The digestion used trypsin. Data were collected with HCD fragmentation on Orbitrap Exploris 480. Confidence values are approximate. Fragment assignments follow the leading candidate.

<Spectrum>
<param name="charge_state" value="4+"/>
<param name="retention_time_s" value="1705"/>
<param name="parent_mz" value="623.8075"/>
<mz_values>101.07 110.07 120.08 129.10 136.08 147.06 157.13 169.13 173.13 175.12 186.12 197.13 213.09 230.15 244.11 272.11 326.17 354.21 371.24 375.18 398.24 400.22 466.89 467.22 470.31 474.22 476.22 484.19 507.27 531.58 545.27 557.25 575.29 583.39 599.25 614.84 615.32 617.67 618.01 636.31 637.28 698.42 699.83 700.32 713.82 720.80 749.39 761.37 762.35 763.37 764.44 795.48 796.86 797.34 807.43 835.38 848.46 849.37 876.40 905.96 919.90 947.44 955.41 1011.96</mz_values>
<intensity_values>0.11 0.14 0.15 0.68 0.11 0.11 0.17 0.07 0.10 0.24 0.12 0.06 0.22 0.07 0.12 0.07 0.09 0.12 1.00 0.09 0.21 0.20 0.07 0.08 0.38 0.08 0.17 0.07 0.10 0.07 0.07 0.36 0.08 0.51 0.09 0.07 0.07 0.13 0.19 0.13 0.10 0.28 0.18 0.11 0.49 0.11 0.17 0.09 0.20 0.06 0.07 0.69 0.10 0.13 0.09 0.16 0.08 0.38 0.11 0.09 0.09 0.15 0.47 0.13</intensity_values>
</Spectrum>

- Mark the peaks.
  175.12 is y1, 371.24 is y3, 186.12 is y3^2+, 470.31 is y4, 583.39 is y5, 698.42 is y6, 795.48 is y7, 398.24 is y7^2+, 905.96 is y14^2+, 230.15 is b2, 474.22 is b4, 797.34 is b7, 713.82 is b11^2+, 476.22 is b11^3+, 762.35 is b12^2+, 849.37 is b13^2+, 955.41 is b15^2+, 637.28 is b15^3+, 1011.96 is b16^2+, 354.21 is y3-17, 169.13 is internal VP-28, 197.13 is internal VP, 213.09 is internal PD, 244.11 is internal PC[Propionamide]-28, 272.11 is internal PC[Propionamide], 326.17 is internal PDL, 484.19 is internal PC[Propionamide]PD, 110.07 is H immonium, 120.08 is F immonium, 136.08 is Y immonium

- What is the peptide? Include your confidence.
  TKEDAHDYRYFPC[Propionamide]PDLVPVR [0.90]

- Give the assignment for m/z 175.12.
  m/z 175.12 represents y1, namely the last residue (R), charge 1+.